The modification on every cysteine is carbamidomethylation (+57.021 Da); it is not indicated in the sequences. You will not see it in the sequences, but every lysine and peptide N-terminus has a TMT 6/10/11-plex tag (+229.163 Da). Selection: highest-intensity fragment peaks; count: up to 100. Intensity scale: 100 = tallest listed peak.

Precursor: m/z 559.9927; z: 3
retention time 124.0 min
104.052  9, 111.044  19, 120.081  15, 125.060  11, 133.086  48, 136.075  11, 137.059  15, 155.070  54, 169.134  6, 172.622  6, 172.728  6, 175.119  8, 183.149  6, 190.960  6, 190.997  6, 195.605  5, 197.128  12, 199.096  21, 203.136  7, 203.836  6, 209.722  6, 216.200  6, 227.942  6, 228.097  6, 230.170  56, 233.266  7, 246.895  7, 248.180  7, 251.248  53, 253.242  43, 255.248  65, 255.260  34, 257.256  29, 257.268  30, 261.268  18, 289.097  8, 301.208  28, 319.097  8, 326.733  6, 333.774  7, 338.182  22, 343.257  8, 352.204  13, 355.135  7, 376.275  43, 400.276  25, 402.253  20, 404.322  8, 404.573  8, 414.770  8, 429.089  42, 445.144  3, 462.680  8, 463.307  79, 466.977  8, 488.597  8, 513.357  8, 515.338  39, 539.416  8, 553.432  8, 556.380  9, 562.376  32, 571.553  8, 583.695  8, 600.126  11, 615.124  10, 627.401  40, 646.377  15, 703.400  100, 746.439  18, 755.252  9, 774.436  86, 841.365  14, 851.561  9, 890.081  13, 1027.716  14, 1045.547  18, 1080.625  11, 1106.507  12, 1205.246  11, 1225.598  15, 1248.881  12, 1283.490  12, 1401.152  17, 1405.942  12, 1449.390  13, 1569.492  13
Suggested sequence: ATIMGAVGDAVSK
ID confidence: 0.99
Also possible: none in contention
Elemental formula: C67[13C]8H130N16[15N]2O22S | Share of listed intensity explained: 33% | Backbone bonds with an ion: 10 of 12 | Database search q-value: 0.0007 | Observed mass: 1676.956 Da | Peptide ends: one end was not made by the enzyme
Fragment annotation: 376.275 is y1, 463.307 is y2, 562.376 is y3, 301.208 is b1, 402.253 is b2, 515.338 is b3, 646.377 is b4, 703.400 is b5, 774.436 is b6, 1045.547 is b9, 746.439 is a6, 104.052 is Imm-M, 230.170 is tag ion

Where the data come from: The sample material stems from Cyprinodon variegatus. Experimental condition: run type: fraction series; material: liver; sex: male; TMT mix: 5 ethinyl estradiol 100 ng/L pools and 5 solvent control (DMSO) pools; time: 7 days exposure. For digestion, trypsin was used. What were the spectra measured on? LTQ Orbitrap Elite.